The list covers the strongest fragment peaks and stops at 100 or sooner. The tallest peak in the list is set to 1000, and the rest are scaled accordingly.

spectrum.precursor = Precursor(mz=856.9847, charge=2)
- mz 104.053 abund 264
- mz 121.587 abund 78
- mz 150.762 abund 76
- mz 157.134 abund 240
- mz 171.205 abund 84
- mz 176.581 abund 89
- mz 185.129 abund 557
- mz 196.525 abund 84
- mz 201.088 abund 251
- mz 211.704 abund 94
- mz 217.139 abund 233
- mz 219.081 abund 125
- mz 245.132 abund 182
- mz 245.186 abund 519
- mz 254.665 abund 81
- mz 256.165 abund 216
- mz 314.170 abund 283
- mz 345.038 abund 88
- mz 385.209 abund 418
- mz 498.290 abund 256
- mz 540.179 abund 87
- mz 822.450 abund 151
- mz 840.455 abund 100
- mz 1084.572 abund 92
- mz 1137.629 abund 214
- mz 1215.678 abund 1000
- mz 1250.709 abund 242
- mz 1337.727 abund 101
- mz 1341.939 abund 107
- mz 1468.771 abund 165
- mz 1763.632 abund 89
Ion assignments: 245.19 [y2 +LL], 1215.68 [y11], 185.13 [b2 +AL], 256.17 [b3 +A], 385.21 [b4 +E], 498.29 [b5 +L], 1137.63 [b11], 1250.71 [b12 +L], 1337.73 [b13 +S], 1468.77 [b14 +M], 157.13 [a2], 201.09 [internal-AE], 217.14 [internal-ML-CO], 219.08 [internal-SM], 245.13 [internal-ML], 314.17 [internal-LAE], 104.05 [imm. M]
Shortlist:
#1 ALAELPSREGLLSMLL (prob. 99%)
Mods: none
Monoisotopic mass: 1711.9542 Da
Explained intensity: 80%
Organism: Bacillus subtilis
Measured neutral mass: 1711.955 Da
Residues the ladder does not order: A1-L2, P6-L11

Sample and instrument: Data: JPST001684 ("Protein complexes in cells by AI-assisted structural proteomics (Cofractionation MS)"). Organism(s): Bacillus subtilis subsp. subtilis str. 168. Recorded for this sample: strain: 168. enzyme=trypsin. MS instrument: Q Exactive.